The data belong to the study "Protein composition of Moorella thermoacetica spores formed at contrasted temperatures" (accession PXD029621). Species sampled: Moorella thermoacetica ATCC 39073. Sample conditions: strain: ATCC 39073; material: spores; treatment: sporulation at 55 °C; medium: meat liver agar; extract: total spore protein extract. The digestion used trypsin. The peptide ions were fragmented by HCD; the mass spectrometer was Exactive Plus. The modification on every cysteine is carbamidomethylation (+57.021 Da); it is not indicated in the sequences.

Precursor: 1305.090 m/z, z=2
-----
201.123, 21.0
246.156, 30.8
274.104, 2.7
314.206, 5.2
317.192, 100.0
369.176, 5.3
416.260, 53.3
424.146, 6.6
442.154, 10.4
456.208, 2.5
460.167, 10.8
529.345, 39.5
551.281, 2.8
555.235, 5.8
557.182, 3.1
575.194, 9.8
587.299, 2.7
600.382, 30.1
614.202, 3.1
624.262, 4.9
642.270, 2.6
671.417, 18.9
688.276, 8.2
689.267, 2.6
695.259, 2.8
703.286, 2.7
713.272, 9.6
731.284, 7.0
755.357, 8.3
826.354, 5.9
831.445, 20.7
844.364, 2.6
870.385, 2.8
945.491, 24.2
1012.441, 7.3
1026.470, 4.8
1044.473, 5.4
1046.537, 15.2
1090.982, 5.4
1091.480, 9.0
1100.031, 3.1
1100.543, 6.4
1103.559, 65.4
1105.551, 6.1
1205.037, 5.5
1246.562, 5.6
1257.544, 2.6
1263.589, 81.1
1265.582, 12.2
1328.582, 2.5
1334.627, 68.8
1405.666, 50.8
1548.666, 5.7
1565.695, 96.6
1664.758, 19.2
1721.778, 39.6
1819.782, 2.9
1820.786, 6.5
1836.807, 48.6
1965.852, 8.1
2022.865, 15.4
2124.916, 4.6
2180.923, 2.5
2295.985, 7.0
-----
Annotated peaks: 201.123 = b2, 246.156 = y2, 274.104 = DGT internal, 314.206 = b3, 317.192 = y3, 416.260 = y4, 529.345 = y5, 587.299 = b6, 600.382 = y6, 671.417 = y7, 755.357 = b8-H2O, 831.445 = y8, 870.385 = b9-H2O, 945.491 = y9, 1026.470 = b11-H2O, 1044.473 = b11, 1046.537 = y10, 1090.982 = y22^2, 1091.480 = y22^2+i, 1103.559 = y11, 1205.037 = y24^2, 1246.562 = y12-NH3, 1257.544 = b13-H2O, 1263.589 = y12, 1328.582 = b14-H2O, 1334.627 = y13, 1405.666 = y14, 1548.666 = y15-NH3, 1565.695 = y15, 1664.758 = y16, 1721.778 = y17, 1819.782 = y18-NH3, 1836.807 = y18, 1965.852 = y19, 2022.865 = y20, 2180.923 = y22, 2295.985 = y23
Candidate: SLLDGTGEDGVCAACGTNCAALVAAR
Match probability: 99%
Competing matches: n/a
Modified residues: only the fixed ones
Source protein: 5-hydroxybenzimidazole synthase BzaB (bzaB, Q2RHR5)
Organism: Moorella thermoacetica
Precursor neutral mass: 2608.165 Da
Stretches of unproven order: S1-L2, G5-T6, A25-R26